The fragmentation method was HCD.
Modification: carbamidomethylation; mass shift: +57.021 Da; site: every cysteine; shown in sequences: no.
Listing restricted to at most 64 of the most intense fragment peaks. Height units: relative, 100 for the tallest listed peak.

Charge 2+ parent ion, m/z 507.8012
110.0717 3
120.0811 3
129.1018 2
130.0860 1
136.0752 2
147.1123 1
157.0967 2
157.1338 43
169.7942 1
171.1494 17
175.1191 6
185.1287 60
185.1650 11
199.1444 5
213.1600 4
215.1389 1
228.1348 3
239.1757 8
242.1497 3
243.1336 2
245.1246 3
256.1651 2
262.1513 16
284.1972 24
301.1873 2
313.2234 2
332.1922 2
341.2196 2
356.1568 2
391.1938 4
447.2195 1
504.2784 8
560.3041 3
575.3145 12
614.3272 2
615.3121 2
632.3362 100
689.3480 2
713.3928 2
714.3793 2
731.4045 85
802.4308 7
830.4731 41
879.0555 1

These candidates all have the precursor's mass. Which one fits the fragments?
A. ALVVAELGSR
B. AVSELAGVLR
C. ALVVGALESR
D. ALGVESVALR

(C)
Count the b and y ions that match: 7 for A, 1 for B, 10 for C and 5 for D.

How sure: 0.99
Assigned peaks: 129.1018 VG-CO internal; 157.0967 VG internal; 157.1338 a2; 171.1494 VV-CO internal; 175.1191 y1; 185.1287 b2; 185.1650 LV-CO internal; 199.1444 VV internal; 213.1600 LV internal; 215.1389 LE-CO internal; 228.1348 VGA internal; 242.1497 GAL internal; 243.1336 LE internal; 245.1246 y2-NH3; 256.1651 VVG internal; 262.1513 y2; 284.1972 b3; 341.2196 VGAL internal; 391.1938 y3; 504.2784 y4; 575.3145 y5; 614.3272 y6-H2O; 615.3121 y6-NH3; 632.3362 y6; 713.3928 y7-H2O; 714.3793 y7-NH3; 731.4045 y7; 830.4731 y8